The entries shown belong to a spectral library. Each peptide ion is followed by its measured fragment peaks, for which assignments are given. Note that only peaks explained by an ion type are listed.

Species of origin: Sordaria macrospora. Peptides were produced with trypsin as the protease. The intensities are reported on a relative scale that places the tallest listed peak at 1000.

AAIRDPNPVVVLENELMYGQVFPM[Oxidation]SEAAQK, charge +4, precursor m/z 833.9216
MZ=243.133|INT=43 int(LE)
MZ=244.094|INT=47 int(EN)
MZ=275.172|INT=38 y(2)
MZ=349.151|INT=53 int(YGQ)
MZ=357.178|INT=56 int(LEN)
MZ=369.703|INT=43 b(7)++
MZ=417.245|INT=136 y(4)
MZ=467.759|INT=186 b(9)++
MZ=527.294|INT=74 b(5)
MZ=566.839|INT=40 b(11)++
MZ=633.320|INT=175 y(6)
MZ=738.390|INT=1000 b(7)
MZ=813.412|INT=253 y(8)-CH4SO
MZ=877.405|INT=899 y(8)
MZ=934.505|INT=305 b(9)
MZ=960.478|INT=55 y(9)-CH4SO
MZ=1024.478|INT=334 y(9)
MZ=1033.577|INT=717 b(10)
MZ=1123.550|INT=50 y(10)
MZ=1132.631|INT=277 b(11)
MZ=1308.619|INT=125 y(12)
MZ=1374.758|INT=65 b(13)
MZ=1471.679|INT=69 y(13)
MZ=1617.831|INT=39 b(15)
P(correct): 90%
Runners-up: AAIRDPNPVVVLENELM[Oxidation]YGQVFPMSEAAQK [5%]

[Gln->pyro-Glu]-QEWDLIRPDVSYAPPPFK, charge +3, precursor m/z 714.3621
MZ=147.110|INT=29 y(1)
MZ=159.091|INT=334 immonium W
MZ=195.112|INT=29 int(PP)
MZ=213.086|INT=65 a(2)
MZ=223.108|INT=71 int(SY-CO)
MZ=241.081|INT=41 b(2)
MZ=251.102|INT=40 int(SY)
MZ=293.173|INT=65 y(5)++
MZ=302.113|INT=227 int(WD)
MZ=312.155|INT=19 int(PDV)
MZ=369.188|INT=63 int(RPD)
MZ=391.232|INT=129 y(3)
MZ=399.167|INT=34 a(3)
MZ=427.160|INT=123 b(3)
MZ=439.231|INT=28 int(PPPF)
MZ=470.274|INT=38 y(4)-H2O
MZ=488.286|INT=529 y(4)
MZ=542.187|INT=485 b(4)
MZ=585.340|INT=1000 y(5)
MZ=627.277|INT=27 a(5)
MZ=655.274|INT=132 b(5)
MZ=656.374|INT=205 y(6)
MZ=743.907|INT=140 y(13)++
MZ=819.434|INT=92 y(7)
MZ=857.966|INT=74 y(15)++
MZ=906.465|INT=99 y(8)
MZ=924.454|INT=219 b(7)
MZ=1005.530|INT=70 y(9)
MZ=1136.535|INT=299 b(9)
MZ=1217.601|INT=46 y(11)
MZ=1235.588|INT=44 b(10)
MZ=1304.620|INT=265 b(11)-H2O
MZ=1322.635|INT=191 b(11)
MZ=1373.715|INT=446 y(12)
MZ=1485.707|INT=23 b(12)
MZ=1599.877|INT=196 y(14)
P(correct): 99%

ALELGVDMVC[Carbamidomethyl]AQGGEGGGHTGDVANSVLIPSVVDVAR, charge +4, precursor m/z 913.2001
MZ=314.171|INT=52 b(3)
MZ=345.224|INT=37 y(3)
MZ=427.255|INT=19 b(4)
MZ=460.253|INT=12 y(4)
MZ=484.276|INT=25 b(5)
MZ=555.350|INT=10 a(6)
MZ=559.321|INT=31 y(5)
MZ=583.347|INT=35 b(6)
MZ=650.362|INT=22 y(19)+++
MZ=658.391|INT=23 y(6)
MZ=698.378|INT=23 b(7)
MZ=745.422|INT=54 y(7)
MZ=824.468|INT=11 y(8)-H2O
MZ=829.407|INT=40 b(8)
MZ=842.474|INT=1000 y(8)
MZ=928.485|INT=42 b(9)
MZ=955.557|INT=129 y(9)
MZ=1068.645|INT=195 y(10)
MZ=1088.510|INT=15 b(10)
MZ=1141.499|INT=23 b(24)++
MZ=1159.535|INT=11 b(11)
MZ=1287.614|INT=21 b(12)
MZ=1327.607|INT=13 b(13)-NH3
MZ=1384.622|INT=17 b(14)-NH3
MZ=2210.981|INT=28 b(23)
MZ=2396.087|INT=27 b(25)
MZ=2465.084|INT=62 b(26)-H2O
MZ=2483.088|INT=33 b(26)
P(correct): 90%